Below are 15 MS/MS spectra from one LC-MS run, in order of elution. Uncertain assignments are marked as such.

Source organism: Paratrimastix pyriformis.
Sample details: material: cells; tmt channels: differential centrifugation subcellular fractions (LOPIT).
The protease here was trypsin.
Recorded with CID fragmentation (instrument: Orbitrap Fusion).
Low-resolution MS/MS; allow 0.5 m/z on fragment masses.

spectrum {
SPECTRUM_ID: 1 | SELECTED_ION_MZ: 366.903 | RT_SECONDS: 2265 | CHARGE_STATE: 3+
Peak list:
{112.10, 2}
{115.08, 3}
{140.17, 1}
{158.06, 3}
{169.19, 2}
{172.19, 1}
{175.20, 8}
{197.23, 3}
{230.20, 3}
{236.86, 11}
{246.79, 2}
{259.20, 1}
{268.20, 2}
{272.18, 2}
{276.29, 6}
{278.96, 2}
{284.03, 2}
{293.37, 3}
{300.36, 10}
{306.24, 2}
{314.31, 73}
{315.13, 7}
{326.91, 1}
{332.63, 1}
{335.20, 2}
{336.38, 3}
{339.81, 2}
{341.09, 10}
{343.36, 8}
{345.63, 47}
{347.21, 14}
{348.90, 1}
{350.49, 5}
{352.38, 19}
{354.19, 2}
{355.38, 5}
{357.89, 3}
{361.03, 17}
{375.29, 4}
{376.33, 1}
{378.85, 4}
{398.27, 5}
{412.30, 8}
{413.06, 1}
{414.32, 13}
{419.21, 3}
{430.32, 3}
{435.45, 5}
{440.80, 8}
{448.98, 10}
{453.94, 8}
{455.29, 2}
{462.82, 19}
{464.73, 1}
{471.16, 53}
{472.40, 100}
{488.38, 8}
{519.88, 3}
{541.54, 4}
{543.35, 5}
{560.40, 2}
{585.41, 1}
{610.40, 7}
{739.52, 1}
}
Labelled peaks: 175.20 = y1, 236.86 = y4²⁺, 276.29 = y2, 314.31 = b4²⁺, 343.36 = b1, 361.03 = prec-H2O³⁺, 375.29 = y3, 376.33 = y3 M+1, 378.85 = y7²⁺, 414.32 = b2, 462.82 = b7²⁺, 472.40 = y4
Candidate: (+229.16)-LAGRPVTR
Certainty: 95%
Not ruled out: none
Formula: C45[13C]4H88N15[15N]O12
Backbone bonds with an ion: 6 of 7
Source protein: Transmembrane amino acid transporter (PAPYR_2274, A0ABQ8UQY4)
Measured neutral mass: 1097.687 Da

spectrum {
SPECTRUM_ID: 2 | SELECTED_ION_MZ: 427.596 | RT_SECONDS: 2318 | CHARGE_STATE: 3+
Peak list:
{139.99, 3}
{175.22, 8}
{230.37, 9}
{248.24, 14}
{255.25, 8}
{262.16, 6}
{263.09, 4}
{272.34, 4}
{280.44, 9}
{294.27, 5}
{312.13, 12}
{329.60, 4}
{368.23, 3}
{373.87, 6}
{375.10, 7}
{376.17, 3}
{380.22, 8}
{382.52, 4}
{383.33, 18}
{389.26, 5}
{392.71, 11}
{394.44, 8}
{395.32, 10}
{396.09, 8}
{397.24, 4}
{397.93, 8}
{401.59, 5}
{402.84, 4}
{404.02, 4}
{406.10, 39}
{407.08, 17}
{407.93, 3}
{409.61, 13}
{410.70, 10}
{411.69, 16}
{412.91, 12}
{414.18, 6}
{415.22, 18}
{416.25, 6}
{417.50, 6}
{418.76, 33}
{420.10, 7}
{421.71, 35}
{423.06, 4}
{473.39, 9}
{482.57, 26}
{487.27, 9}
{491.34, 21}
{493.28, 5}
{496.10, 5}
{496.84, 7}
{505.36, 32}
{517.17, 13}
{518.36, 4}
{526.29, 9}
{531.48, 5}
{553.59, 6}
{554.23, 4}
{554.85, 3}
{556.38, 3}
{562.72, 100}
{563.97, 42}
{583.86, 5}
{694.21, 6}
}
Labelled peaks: 175.22 = y1, 312.13 = y5²⁺, 380.22 = b3²⁺, 421.71 = prec-H2O³⁺, 505.36 = b5²⁺, 694.21 = y6
Candidate: (+229.16)-K(+229.16)ATSYPR
Certainty: 45%
Not ruled out: none
Measured neutral mass: 1279.766 Da

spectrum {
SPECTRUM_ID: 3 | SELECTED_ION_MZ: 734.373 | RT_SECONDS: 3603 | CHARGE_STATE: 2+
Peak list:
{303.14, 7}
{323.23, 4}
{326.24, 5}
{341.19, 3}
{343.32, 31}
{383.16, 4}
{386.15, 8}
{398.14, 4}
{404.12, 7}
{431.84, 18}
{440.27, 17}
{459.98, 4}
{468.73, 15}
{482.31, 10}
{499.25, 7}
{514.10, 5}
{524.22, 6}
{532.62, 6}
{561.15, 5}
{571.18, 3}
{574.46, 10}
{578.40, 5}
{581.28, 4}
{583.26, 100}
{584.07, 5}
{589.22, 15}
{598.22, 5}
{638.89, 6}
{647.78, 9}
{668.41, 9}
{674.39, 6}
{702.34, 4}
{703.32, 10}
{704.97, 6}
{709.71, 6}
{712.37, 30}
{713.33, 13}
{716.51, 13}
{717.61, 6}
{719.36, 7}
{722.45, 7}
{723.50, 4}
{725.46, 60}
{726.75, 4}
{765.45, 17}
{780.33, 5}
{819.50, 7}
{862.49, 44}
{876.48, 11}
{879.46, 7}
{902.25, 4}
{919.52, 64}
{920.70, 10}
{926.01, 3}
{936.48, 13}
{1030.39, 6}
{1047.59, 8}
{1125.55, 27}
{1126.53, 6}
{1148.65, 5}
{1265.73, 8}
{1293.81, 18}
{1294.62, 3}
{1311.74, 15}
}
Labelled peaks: nothing assigned
Candidate: unknown
Measured neutral mass: 1466.731 Da

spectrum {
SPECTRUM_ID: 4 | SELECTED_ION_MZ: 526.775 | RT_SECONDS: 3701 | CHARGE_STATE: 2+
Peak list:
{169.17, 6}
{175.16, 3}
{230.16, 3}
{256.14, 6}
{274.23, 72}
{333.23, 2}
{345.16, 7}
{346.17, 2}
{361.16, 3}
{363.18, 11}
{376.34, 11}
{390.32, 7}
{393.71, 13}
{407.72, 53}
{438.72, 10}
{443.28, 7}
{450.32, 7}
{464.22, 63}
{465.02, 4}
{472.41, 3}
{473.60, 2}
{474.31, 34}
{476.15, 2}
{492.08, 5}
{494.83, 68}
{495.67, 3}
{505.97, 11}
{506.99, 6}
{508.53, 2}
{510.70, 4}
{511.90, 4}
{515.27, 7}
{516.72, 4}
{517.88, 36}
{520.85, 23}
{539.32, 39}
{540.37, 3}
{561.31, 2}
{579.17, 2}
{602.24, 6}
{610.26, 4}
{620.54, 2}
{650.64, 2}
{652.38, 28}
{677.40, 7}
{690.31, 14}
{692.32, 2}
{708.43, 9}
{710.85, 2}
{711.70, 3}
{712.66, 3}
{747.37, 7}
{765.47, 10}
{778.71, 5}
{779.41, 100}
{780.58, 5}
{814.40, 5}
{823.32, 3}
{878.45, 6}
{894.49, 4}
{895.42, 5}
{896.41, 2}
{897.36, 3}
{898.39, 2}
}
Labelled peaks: 175.16 = y1, 333.23 = a1, 345.16 = y3-H2O, 361.16 = b1, 363.18 = y3, 474.31 = b2, 492.08 = y4, 517.88 = prec-H2O²⁺, 690.31 = b4, 692.32 = y6, 747.37 = b5, 878.45 = b6
Candidate: (+229.16)-MISEGMR
Certainty: 80%
Not ruled out: none
Measured neutral mass: 1051.535 Da

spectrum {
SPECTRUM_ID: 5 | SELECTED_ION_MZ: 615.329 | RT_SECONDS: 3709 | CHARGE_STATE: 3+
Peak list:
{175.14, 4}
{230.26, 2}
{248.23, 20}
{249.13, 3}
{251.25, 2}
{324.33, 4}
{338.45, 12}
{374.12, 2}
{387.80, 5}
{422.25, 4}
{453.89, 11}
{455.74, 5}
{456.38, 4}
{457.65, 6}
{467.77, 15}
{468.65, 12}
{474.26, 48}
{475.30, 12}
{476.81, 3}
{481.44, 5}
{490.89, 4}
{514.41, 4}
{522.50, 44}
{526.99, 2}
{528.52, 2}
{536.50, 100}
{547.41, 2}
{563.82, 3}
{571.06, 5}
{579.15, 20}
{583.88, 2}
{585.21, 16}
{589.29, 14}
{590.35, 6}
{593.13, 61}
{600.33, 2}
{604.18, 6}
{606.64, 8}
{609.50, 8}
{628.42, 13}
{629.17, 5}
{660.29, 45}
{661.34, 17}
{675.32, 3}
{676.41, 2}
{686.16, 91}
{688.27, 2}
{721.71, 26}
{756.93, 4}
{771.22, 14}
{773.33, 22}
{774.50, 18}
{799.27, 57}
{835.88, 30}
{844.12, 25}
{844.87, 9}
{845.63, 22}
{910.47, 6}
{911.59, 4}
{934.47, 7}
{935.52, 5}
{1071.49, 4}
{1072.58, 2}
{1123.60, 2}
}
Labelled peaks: nothing assigned
Candidate: no confident match
Measured neutral mass: 1842.965 Da

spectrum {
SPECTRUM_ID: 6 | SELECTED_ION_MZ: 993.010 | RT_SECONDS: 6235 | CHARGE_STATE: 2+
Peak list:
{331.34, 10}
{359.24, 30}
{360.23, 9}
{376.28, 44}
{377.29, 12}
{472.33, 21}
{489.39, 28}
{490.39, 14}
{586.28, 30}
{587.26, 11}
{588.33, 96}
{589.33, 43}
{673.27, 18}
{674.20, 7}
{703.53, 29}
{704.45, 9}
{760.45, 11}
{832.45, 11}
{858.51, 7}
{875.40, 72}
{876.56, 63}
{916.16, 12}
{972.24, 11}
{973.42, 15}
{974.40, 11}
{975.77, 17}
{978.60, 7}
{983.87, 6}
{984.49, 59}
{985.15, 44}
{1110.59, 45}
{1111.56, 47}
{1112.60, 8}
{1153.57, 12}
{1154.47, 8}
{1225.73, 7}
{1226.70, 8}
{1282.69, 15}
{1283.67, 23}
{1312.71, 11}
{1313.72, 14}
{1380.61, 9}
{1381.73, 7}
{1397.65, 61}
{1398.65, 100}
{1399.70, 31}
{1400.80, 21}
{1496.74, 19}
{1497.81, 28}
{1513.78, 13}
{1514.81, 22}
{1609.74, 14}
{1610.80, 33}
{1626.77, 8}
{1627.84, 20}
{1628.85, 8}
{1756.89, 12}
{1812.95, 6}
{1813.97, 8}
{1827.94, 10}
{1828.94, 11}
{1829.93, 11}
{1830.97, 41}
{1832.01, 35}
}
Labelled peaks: nothing assigned
Candidate: unknown
Measured neutral mass: 1984.005 Da

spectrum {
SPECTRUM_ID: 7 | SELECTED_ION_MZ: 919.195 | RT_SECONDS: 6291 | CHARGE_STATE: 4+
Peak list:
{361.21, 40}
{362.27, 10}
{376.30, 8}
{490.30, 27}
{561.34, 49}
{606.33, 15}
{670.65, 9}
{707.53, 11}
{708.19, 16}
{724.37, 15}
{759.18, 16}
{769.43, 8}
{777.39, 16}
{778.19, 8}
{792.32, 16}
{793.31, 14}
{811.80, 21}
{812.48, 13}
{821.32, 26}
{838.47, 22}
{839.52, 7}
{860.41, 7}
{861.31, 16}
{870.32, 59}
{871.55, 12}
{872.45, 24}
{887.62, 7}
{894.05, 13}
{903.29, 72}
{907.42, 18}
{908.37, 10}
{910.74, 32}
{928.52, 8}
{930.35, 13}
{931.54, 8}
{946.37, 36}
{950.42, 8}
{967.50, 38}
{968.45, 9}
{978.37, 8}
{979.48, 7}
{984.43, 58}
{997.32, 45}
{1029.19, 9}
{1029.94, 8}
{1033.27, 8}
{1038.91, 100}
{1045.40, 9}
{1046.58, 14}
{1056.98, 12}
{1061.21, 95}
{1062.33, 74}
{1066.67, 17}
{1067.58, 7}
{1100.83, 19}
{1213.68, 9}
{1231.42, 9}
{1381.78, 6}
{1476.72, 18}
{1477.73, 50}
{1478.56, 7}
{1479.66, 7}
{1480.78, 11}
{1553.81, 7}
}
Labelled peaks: 376.30 = y1, 490.30 = y2, 561.34 = y3, 606.33 = b10²⁺, 724.37 = y4 or b6-H2O, 759.18 = b19³⁺, 777.39 = y11²⁺, 838.47 = y5, 839.52 = y5 M+1, 860.41 = y19³⁺, 870.32 = b21³⁺, 903.29 = b22³⁺, 928.52 = b15²⁺, 946.37 = b23³⁺, 950.42 = y6-NH3, 967.50 = y6, 968.45 = y6 M+1, 978.37 = y22³⁺ or b24-H2O³⁺, 984.43 = b24³⁺, 997.32 = b16²⁺, 1038.91 = b25³⁺, 1061.21 = b17²⁺, 1066.67 = y7, 1067.58 = y7 M+1, 1213.68 = y8, 1381.78 = y9-H2O, 1553.81 = y11
Candidate: (+42.01)-TEESRPTRPDEIC(+57.02)EIHQPGWFVENYANK(+229.16)
Certainty: 98%
Not ruled out: none
Formula: C158[13C]4H242N43[15N]O52S
Backbone bonds with an ion: 14 of 27
Source protein: Spermidine synthase (PAPYR_4153, A0ABQ8UKM0)
Measured neutral mass: 3672.751 Da

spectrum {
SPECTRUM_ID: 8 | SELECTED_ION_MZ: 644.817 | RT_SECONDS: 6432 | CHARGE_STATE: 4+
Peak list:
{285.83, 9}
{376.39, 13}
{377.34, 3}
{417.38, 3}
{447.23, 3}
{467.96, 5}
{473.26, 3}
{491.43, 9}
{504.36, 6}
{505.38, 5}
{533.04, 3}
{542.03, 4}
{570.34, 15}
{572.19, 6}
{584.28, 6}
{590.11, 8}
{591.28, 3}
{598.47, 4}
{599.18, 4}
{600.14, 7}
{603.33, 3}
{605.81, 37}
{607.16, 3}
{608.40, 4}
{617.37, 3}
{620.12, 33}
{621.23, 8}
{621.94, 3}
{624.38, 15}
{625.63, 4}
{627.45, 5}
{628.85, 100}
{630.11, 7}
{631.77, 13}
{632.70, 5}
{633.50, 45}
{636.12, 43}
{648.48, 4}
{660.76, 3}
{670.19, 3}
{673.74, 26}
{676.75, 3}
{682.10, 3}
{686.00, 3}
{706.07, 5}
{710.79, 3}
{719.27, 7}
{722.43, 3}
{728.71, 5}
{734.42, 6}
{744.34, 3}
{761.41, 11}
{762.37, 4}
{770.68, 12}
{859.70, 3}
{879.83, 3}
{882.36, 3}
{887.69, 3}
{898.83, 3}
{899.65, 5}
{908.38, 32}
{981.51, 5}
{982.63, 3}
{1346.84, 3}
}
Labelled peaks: nothing assigned
Candidate: no reliable match
Measured neutral mass: 2575.239 Da

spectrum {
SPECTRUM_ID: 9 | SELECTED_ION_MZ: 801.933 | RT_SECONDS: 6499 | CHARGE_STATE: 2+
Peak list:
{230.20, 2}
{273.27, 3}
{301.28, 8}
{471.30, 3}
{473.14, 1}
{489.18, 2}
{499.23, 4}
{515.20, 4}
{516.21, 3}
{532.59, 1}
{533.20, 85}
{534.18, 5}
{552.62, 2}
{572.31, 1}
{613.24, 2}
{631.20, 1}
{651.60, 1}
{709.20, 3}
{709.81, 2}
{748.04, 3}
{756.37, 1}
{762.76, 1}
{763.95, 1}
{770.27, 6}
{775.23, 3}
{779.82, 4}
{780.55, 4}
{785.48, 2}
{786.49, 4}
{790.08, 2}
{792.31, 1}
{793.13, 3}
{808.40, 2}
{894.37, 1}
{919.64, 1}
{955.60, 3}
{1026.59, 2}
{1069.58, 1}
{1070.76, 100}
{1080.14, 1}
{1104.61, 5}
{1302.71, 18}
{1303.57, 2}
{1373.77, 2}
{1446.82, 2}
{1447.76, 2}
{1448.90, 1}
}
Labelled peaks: 273.27 = a1, 301.28 = b1, 471.30 = a3, 499.23 = b3, 515.20 = y4-H2O, 533.20 = y4, 534.18 = y4 M+1, 780.55 = a6, 793.13 = prec-H2O²⁺, 808.40 = b6, 955.60 = b7, 1070.76 = b8, 1104.61 = y9, 1302.71 = y11, 1303.57 = y11 M+1
Candidate: (+229.16)-APTPLVFDPTC(+57.02)R
Certainty: 75%
Not ruled out: none
Measured neutral mass: 1601.851 Da

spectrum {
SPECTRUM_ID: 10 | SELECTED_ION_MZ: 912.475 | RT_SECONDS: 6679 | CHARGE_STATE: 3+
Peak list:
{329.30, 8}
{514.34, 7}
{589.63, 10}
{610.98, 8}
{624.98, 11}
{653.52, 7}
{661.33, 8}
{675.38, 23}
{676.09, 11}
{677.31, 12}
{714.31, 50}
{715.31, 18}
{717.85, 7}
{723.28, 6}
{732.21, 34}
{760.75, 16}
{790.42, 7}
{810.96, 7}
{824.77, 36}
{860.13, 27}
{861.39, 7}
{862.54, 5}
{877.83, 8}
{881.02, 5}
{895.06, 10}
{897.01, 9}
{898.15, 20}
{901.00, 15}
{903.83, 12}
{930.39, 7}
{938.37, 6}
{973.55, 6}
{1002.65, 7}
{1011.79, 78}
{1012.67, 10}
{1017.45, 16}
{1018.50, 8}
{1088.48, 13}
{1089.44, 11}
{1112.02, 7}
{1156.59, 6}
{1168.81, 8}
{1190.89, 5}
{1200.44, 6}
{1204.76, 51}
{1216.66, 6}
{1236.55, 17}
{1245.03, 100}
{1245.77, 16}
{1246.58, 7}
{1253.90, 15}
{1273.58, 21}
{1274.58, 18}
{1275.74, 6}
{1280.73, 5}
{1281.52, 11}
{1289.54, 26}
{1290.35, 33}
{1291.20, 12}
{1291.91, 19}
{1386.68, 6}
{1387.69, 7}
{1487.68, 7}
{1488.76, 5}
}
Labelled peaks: nothing assigned
Candidate: unknown
Measured neutral mass: 2734.403 Da

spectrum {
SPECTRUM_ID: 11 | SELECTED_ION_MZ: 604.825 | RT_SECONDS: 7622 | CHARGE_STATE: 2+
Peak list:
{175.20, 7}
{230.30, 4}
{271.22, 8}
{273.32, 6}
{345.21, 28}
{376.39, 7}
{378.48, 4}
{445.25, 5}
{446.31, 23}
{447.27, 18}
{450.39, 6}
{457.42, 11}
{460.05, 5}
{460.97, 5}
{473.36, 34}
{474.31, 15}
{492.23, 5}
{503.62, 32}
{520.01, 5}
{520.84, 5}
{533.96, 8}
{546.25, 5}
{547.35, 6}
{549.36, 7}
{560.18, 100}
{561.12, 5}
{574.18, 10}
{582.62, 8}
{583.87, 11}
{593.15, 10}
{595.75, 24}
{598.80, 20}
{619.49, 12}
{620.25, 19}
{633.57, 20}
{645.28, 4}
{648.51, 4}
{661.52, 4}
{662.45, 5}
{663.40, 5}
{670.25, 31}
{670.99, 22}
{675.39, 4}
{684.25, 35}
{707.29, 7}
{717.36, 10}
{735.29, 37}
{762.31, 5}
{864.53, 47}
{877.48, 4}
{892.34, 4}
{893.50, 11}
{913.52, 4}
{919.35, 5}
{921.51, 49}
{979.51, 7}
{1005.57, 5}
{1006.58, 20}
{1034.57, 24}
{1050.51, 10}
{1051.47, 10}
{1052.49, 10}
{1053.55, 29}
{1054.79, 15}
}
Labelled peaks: 175.20 = y1, 271.22 = y2-NH3, 345.21 = b1, 474.31 = y3 or b2-H2O, 492.23 = b2, 549.36 = b3, 595.75 = prec-H2O²⁺, 717.36 = y5 or b4-H2O, 735.29 = b4, 864.53 = y6, 893.50 = a5, 921.51 = b5, 1006.58 = a6, 1034.57 = b6
Candidate: (+229.16)-DFGWWIR
Certainty: 80%
Not ruled out: none
Measured neutral mass: 1207.635 Da

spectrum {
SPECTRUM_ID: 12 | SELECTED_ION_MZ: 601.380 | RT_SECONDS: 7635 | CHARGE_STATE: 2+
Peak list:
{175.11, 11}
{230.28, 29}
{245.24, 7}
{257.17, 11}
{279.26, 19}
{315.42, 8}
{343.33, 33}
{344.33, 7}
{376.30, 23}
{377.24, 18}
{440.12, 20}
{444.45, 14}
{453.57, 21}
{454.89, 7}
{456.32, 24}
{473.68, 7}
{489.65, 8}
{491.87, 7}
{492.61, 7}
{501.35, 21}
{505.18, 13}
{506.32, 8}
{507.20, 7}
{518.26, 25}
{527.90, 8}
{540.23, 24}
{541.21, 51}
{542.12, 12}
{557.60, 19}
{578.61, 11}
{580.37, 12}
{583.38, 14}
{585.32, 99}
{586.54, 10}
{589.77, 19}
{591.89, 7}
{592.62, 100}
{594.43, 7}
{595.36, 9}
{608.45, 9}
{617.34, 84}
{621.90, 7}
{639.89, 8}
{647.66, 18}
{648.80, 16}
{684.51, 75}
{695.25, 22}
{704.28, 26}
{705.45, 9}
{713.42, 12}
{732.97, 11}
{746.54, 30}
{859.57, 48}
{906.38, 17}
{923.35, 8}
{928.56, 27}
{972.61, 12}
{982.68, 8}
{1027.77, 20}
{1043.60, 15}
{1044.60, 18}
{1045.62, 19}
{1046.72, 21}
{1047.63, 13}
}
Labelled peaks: 175.11 = y1, 257.17 = y2-NH3, 315.42 = a1, 343.33 = b1, 456.32 = b2, 501.35 = y4-NH3, 518.26 = y4, 557.60 = a3, 585.32 = b3, 592.62 = prec-H2O²⁺, 617.34 = y5, 684.51 = b4, 746.54 = y6, 859.57 = y7, 928.56 = b6, 1027.77 = b7
Candidate: (+229.16)-LLEVPFVR
Certainty: 90%
Not ruled out: none
Formula: C55[13C]4H97N12[15N]O13
Backbone bonds with an ion: 6 of 7
Source protein: Uncharacterized protein (PAPYR_4132, A0ABQ8UQW4)
Measured neutral mass: 1200.745 Da

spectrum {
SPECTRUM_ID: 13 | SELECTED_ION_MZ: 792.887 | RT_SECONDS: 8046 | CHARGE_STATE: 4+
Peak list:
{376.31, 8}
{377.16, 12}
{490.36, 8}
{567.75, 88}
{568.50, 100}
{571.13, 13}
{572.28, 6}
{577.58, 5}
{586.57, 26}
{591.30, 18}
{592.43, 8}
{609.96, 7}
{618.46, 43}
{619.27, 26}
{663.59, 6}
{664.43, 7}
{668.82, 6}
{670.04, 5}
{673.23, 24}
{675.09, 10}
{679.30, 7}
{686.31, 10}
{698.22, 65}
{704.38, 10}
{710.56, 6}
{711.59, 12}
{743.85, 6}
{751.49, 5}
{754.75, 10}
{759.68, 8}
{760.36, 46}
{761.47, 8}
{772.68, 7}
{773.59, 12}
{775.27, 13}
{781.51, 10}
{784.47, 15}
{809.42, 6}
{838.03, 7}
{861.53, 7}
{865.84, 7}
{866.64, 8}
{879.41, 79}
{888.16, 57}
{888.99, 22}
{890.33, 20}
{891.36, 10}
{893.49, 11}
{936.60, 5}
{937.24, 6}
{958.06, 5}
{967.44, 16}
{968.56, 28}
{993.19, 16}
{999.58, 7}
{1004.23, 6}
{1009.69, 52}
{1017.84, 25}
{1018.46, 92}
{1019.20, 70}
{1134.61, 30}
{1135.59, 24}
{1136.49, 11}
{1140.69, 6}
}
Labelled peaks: 376.31 = b5²⁺, 567.75 = y9²⁺, 571.13 = y4, 572.28 = y4 M+1, 686.31 = y5, 711.59 = b17³⁺, 751.49 = b5, 760.36 = b18³⁺, 773.59 = b11²⁺ or b19-H2O³⁺, 888.16 = b14²⁺, 890.33 = y7, 891.36 = y7 M+1, 936.60 = b15²⁺, 1018.46 = b16²⁺, 1134.61 = y9, 1135.59 = y9 M+1
Candidate: (+229.16)-HIVGDFAHYEFAGTPYPFGM(+15.99)DPIWR
Certainty: 80%
Not ruled out: none
Measured neutral mass: 3167.519 Da

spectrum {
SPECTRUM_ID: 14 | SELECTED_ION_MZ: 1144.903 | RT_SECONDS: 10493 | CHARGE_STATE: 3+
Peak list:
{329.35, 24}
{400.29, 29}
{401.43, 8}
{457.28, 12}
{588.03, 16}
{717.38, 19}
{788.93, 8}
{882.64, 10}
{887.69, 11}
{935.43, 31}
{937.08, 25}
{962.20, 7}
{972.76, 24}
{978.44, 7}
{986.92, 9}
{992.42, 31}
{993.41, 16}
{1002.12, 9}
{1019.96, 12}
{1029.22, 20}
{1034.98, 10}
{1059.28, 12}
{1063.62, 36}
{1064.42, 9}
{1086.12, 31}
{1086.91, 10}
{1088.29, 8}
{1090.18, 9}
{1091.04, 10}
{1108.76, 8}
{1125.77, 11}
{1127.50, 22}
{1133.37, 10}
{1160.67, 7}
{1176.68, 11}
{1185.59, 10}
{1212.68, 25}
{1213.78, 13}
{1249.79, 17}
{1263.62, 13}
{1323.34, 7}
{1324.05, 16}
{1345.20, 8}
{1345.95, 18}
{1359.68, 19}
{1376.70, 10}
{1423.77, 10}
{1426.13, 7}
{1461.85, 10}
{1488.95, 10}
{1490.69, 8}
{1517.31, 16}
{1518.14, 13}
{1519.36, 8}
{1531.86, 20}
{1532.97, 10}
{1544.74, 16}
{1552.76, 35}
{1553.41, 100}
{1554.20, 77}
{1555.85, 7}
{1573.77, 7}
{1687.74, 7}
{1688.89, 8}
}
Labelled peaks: 329.35 = y3, 400.29 = y4 or b2, 457.28 = y5, 717.38 = y7, 935.43 = y9, 937.08 = b16²⁺, 972.76 = b17²⁺, 986.92 = y21²⁺, 992.42 = y10, 993.41 = y10 M+1, 1019.96 = b18-H2O²⁺, 1029.22 = b18²⁺, 1063.62 = y11, 1064.42 = y11 M+1, 1133.37 = b20-H2O²⁺ or y12-NH3, 1176.68 = b21-H2O²⁺, 1185.59 = b21²⁺, 1249.79 = b23²⁺, 1263.62 = y13, 1323.34 = b24²⁺, 1359.68 = y14-NH3, 1376.70 = y14, 1488.95 = b27²⁺, 1517.31 = y30²⁺ or b28²⁺, 1531.86 = b12, 1532.97 = b12 M+1, 1552.76 = b29²⁺, 1687.74 = b14, 1688.89 = b14 M+1
Candidate: (+229.16)-AVPQC(+57.02)VSDC(+57.02)VDAGVQGAIILSAGFAEMGAPGR
Certainty: 90%
Not ruled out: none
Formula: C143[13C]4H239N40[15N]O47S3
Backbone bonds with an ion: 14 of 31
Source protein: Acetyl-CoA synthetase (PAPYR_1269, A0ABQ8UX06)
Measured neutral mass: 3431.687 Da

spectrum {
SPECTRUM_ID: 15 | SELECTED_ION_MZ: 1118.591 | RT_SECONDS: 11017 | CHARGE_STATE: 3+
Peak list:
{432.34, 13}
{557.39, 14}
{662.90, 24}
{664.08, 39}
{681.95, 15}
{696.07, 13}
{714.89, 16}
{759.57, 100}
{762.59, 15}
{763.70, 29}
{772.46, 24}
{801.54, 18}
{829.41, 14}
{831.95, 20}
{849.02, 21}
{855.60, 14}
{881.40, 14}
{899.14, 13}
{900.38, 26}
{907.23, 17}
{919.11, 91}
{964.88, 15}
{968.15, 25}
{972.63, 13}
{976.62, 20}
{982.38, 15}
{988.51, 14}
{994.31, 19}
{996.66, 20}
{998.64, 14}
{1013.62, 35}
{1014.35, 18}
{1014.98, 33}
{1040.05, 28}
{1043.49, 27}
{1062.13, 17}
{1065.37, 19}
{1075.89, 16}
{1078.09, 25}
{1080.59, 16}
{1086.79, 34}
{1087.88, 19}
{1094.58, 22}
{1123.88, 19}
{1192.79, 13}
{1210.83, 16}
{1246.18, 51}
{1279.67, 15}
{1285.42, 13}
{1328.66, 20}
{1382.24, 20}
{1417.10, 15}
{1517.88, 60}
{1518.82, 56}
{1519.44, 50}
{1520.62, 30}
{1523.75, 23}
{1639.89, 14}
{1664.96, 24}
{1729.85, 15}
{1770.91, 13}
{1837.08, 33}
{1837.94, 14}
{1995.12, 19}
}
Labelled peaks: 664.08 = b10²⁺, 759.57 = y12²⁺, 801.54 = a5, 829.41 = b5, 900.38 = b6, 919.11 = b14²⁺, 996.66 = y7, 1013.62 = b7, 1014.98 = y16²⁺, 1065.37 = y17²⁺, 1094.58 = y8-NH3 or b8-H2O, 1517.88 = y12, 1518.82 = y12 M+1, 1664.96 = y13, 1837.08 = b14, 1837.94 = b14 M+1
Candidate: (+229.16)-INDEQALVLTTDFFPPIVDDAETFGK(+229.16)
Certainty: 90%
Not ruled out: none
Formula: C148[13C]8H239N31[15N]2O48
Backbone bonds with an ion: 8 of 25
Source protein: Selenide (PAPYR_6069, A0ABQ8UND8)
Measured neutral mass: 3352.751 Da